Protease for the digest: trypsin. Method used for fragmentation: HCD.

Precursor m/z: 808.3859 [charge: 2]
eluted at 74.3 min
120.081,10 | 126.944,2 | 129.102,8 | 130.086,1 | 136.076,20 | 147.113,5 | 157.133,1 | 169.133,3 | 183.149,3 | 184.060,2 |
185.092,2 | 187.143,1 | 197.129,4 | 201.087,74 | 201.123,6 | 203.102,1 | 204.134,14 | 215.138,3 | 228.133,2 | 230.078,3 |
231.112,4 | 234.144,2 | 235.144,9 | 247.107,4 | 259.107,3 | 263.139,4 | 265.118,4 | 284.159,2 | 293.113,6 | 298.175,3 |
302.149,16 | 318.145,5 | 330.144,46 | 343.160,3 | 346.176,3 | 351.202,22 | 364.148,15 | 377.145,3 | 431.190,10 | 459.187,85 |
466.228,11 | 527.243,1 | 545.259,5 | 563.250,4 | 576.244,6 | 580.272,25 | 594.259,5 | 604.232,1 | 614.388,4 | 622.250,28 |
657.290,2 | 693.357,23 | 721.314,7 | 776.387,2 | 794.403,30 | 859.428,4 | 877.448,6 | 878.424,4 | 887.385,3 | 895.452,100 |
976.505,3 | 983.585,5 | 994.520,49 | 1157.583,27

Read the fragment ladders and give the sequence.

Precursor record: m/z 808.3859 | charge 2+ | neutral mass 1614.757 Da.

y series from the C-terminal end, starting value H2O + H+ (19.018):
y1 147.113: +128.095 = K
y2 204.134: +57.021 = G
y3 351.202: +147.068 = F
y4 466.228: +115.026 = D
y5 580.272: +114.044 = N
y6 693.357: +113.085 = L/I
y7 794.403: +101.046 = T
y8 895.452: +101.049 = T
y9 994.520: +99.068 = V
y10 1157.583: +163.063 = Y
Remaining mass between the last y ion and MH+: 458.18 = a gap, left open

b ions, from the N-terminus, starting at a proton (1.007):
b2 259.107: +258.100 = possibly E + E
b3 330.144: +71.037 = A
b4 459.187: +129.043 = E
b5 622.250: +163.063 = Y
b6 721.314: +99.064 = V

From these steps alone: [258.100]AEYVTTLNDFGK. L is written for L/I.

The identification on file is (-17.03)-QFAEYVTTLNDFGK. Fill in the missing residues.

(-17.03)-QF accounts for the 258.100 gap (calc. 258.100).
Calculated mass 1614.757 Da; observed 1614.757 Da.

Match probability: 0.99
Identified fragments: 147.113: y1 +K, 204.134: y2 +G, 351.202: y3 +F, 466.228: y4 +D, 580.272: y5 +N, 693.357: y6 +L, 794.403: y7 +T, 895.452: y8 +T, 994.520: y9 +V, 1157.583: y10 +Y, 259.107: b2 +(-17.03)-QF, 330.144: b3 +A, 459.187: b4 +E, 622.250: b5 +Y, 721.314: b6 +V, 129.102: y1-H2O, 130.086: y1-NH3, 563.250: y5-NH3, 776.387: y7-H2O, 877.448: y8-H2O, 878.424: y8-NH3, 976.505: y9-H2O, 231.112: a2, 302.149: a3, 431.190: a4, 594.259: a5, 185.092: internal TT-H2O, 187.143: internal TL-CO, 197.129: internal TL-H2O, 201.087: internal AE, 201.123: internal VT, 203.102: internal TT, 215.138: internal TL, 228.133: internal LN, 230.078: internal ND, 235.144: internal YV-CO, 263.139: internal YV, 265.118: internal EY-CO, 293.113: internal EY, 343.160: internal LND, 364.148: internal AEY, 377.145: internal NDF, 120.081: immonium F, 136.076: immonium Y